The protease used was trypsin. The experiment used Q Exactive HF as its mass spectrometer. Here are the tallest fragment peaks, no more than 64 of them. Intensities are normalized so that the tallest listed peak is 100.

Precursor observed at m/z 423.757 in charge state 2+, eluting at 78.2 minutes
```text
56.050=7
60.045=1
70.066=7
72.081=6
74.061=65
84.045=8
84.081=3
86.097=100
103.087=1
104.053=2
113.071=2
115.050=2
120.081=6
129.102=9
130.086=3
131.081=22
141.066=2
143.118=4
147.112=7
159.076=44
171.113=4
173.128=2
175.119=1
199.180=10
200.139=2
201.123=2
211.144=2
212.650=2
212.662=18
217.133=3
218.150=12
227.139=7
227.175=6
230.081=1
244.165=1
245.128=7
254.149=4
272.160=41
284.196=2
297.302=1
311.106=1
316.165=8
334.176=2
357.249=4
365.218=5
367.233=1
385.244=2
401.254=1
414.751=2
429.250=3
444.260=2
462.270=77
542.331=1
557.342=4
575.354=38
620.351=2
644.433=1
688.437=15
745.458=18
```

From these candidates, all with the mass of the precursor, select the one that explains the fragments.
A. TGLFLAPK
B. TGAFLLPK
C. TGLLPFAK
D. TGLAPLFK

Which one? C, TGLLPFAK.

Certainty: firm
Interpreted peaks: 147.112 = y1; 218.150 = y2; 365.218 = y3; 462.270 = y4; 575.354 = y5; 688.437 = y6; 745.458 = y7; 159.076 = b2; 272.160 = b3; 385.244 = b4; 129.102 = y1-18; 130.086 = y1-17; 200.139 = y2-18; 201.123 = y2-17; 444.260 = y4-18; 141.066 = b2-18; 254.149 = b3-18; 367.233 = b4-18; 74.061 = a1; 131.081 = a2; 244.165 = a3; 357.249 = a4; 414.751 = prec-18^2; 143.118 = int(GL-28); 171.113 = int(GL); 199.180 = int(LL-28); 211.144 = int(LP); 217.133 = int(PF-28); 227.175 = int(LL); 245.128 = int(PF); 284.196 = int(GLL); 316.165 = int(PFA); 429.250 = int(LPFA); 70.066 = P immonium; 84.081 = K-17 immonium; 86.097 = L/I immonium; 120.081 = F immonium